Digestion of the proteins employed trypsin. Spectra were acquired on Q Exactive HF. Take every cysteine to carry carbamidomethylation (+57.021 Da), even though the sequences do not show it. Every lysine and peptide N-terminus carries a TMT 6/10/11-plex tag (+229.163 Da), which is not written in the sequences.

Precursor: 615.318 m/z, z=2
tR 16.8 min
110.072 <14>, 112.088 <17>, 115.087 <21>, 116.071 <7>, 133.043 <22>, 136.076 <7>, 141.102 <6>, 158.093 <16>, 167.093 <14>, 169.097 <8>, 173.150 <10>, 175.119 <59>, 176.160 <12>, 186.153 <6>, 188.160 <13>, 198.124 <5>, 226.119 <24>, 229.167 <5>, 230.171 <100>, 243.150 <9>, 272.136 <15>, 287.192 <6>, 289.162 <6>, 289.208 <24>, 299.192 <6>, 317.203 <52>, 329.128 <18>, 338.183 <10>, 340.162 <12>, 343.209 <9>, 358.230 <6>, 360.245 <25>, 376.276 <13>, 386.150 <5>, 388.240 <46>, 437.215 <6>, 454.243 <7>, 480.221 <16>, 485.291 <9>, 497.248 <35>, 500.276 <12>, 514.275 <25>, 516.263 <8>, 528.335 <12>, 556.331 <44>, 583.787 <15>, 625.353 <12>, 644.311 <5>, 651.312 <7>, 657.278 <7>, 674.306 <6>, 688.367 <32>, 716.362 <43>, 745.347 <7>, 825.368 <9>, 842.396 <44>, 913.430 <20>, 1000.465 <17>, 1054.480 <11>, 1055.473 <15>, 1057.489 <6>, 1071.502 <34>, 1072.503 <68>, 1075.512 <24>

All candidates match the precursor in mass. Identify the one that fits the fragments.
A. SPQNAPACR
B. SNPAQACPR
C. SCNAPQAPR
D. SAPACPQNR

Answer: D, SAPACPQNR. The number of matched b and y ions is 3 for A, 3 for B, 4 for C and 12 for D.

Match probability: 99%
Peak identities: 175.119 y1; 289.162 y2; 514.275 y4; 674.306 y5; 745.347 y6; 842.396 y7; 913.430 y8; 317.203 b1; 388.240 b2; 485.291 b3; 556.331 b4; 716.362 b5; 158.093 y1-NH3; 272.136 y2-NH3; 497.248 y4-NH3; 657.278 y5-NH3; 825.368 y7-NH3; 289.208 a1; 360.245 a2; 528.335 a4; 688.367 a5; 141.102 internal-AP-CO; 169.097 internal-AP; 198.124 internal-PQ-CO; 226.119 internal-PQ; 329.128 internal-PAC; 340.162 internal-PQN; 386.150 internal-CPQ; 112.088 imm. R-NH3; 133.043 imm. C(cam); 230.171 intact tag